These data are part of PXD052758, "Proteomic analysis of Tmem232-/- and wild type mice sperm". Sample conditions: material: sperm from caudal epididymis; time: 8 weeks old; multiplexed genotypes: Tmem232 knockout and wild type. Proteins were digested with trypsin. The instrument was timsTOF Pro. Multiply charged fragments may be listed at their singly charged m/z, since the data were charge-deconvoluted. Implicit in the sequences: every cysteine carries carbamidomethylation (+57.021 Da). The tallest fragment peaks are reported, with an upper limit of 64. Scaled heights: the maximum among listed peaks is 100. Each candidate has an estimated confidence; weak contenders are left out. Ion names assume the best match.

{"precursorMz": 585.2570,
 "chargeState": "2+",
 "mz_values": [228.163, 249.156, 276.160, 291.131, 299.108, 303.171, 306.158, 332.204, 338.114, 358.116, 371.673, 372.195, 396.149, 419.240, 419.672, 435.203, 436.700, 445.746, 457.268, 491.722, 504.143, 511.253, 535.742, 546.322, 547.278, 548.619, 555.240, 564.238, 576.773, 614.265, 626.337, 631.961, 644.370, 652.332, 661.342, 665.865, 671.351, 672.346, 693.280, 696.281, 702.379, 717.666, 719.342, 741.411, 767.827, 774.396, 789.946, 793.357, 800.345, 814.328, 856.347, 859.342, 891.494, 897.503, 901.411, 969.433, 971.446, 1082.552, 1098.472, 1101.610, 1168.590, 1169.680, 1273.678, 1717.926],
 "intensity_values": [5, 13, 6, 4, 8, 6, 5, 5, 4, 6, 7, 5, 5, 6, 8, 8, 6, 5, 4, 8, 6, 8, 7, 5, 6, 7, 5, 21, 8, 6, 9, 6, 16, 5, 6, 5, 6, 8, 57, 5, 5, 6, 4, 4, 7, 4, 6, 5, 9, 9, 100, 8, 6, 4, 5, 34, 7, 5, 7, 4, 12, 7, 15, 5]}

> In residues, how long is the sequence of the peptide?
It contains 9 residues.

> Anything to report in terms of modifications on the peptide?
Nope.

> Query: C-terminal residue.
Arginine, i.e. R.

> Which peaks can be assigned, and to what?
y(2)	306.158
y(6)-H2O^2	419.672
y(3)	435.203
y(4)	564.238
y(5)	693.280
y(6)	856.347
y(7)	969.433
y(8)	1098.472

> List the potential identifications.
AELYEEEMR [99%]

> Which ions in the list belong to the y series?
y2, y3, y4, y5, y6, y7 and y8.

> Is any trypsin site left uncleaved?
No, none.